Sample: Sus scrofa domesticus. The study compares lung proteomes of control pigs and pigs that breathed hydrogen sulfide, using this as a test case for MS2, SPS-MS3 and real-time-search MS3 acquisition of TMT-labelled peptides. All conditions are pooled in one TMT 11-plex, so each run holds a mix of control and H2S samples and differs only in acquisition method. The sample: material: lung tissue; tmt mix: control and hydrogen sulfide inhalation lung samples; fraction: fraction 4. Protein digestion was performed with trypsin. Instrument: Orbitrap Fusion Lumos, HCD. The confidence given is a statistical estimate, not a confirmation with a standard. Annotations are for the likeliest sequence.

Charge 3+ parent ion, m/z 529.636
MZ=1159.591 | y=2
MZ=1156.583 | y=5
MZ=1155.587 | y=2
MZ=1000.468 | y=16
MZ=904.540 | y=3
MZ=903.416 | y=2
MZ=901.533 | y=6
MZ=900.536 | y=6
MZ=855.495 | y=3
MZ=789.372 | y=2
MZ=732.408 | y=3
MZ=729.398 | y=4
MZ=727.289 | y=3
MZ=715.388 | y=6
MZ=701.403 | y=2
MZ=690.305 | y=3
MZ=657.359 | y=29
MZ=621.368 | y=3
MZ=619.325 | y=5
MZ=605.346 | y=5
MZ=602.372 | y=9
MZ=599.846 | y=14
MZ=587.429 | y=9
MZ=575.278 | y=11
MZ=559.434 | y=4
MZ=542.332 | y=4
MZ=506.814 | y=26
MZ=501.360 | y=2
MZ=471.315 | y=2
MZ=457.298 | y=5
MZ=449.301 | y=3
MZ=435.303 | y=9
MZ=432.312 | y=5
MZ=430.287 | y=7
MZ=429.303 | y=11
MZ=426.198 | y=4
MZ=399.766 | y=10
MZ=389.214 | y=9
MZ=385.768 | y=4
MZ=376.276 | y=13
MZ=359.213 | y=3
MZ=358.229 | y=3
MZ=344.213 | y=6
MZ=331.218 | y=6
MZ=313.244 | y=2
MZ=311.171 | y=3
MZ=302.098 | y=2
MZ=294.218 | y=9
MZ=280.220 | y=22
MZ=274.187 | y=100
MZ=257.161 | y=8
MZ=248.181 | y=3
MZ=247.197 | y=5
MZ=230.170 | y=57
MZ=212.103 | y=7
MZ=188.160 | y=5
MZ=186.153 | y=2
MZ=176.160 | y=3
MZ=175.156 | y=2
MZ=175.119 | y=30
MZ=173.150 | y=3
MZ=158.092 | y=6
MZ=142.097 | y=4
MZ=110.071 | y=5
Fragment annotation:
mz,ion
175.12,y1+
274.19,y2+
389.21,y3+
575.28,y5+
690.31,y6+
789.37,y7+
903.42,y8+
1000.47,y9+
587.43,b1+
294.22,b1++
399.77,b3++
449.30,b4++
506.81,b5++
542.33,b6++
599.85,b7++
657.36,b8++
158.09,y1-NH3+
257.16,y2-NH3+
559.43,a1+
212.10,int(PN)
302.10,int(DAD)
311.17,int(PNV)
426.20,int(PNVD)
230.17,intact tag
Top candidate: [TMT6plex]-K[TMT6plex]PNVDADDVR [firm, 99%]
PTMs: a TMT 6/10/11-plex tag on the N-terminus and a TMT 6/10/11-plex tag on K1; Formula: C62[13C]8H117N17[15N]2O22; Calculated mass: 1585.8830 Da; Cleavages seen: 9 of 9; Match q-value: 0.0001; From protein: TATA-box binding protein associated factor 9b (TAF9B, A0A8D1E353); Residues: 85-94; Organism: Sus scrofa; Observed mass: 1585.886 Da